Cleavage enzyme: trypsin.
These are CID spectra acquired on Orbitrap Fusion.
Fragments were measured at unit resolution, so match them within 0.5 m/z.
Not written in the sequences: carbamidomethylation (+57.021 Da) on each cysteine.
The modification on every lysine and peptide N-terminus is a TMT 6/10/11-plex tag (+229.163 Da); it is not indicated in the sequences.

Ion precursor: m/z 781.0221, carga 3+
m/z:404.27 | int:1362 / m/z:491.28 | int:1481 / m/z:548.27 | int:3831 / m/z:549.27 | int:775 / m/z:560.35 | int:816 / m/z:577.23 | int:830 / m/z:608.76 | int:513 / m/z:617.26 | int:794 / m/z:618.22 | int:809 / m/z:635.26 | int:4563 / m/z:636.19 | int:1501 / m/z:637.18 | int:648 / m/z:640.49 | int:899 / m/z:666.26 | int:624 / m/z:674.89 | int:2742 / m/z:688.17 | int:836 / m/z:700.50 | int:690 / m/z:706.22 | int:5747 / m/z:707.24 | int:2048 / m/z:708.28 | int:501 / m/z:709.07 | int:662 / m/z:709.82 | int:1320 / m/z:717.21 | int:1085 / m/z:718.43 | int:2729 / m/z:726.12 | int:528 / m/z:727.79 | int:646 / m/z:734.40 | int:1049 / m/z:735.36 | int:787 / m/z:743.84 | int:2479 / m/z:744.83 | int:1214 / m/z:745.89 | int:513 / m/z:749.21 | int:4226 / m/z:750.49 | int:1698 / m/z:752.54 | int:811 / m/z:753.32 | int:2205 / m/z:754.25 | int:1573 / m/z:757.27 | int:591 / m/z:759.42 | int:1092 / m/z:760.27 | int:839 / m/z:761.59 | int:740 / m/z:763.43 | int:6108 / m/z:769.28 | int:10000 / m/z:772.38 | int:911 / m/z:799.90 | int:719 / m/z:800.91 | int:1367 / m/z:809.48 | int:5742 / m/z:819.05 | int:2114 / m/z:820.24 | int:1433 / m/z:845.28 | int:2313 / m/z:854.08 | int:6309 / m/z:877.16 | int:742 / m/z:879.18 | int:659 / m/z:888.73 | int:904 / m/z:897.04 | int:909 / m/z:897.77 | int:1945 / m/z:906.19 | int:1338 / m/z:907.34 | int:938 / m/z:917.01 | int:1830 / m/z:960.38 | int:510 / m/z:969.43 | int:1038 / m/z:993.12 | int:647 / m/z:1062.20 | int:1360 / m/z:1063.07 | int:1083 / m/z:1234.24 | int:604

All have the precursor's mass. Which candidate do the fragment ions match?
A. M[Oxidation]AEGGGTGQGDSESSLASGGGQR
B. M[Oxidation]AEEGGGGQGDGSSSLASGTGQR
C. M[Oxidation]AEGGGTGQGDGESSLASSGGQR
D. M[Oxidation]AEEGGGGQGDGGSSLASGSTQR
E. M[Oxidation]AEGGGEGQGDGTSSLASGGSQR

(D)

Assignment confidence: 99%
Peak identities:
- b17²⁺, 854.08
- b5, 763.43
- y7 or b4, 706.22
- b16-H2O²⁺ or y19-H2O²⁺, 809.48
- y6, 635.26
- y5, 548.27
- b13²⁺, 674.89
- b14²⁺, 718.43
- b18²⁺, 897.77
- b19-H2O²⁺, 917.01
- y6 M+1, 636.19
- y4, 491.28
- y3, 404.27
- b9, 1062.20
- y9, 906.19
- b9 M+1, 1063.07
- b20²⁺, 969.43
- y9 M+1, 907.34
- y14²⁺, 640.49
- b4-H2O or y7-H2O, 688.17
- b3, 577.23
- y6-NH3 or b11²⁺, 618.22
- y6-H2O, 617.26
- b7, 877.16
- b11-H2O²⁺, 608.76
- b20-H2O²⁺, 960.38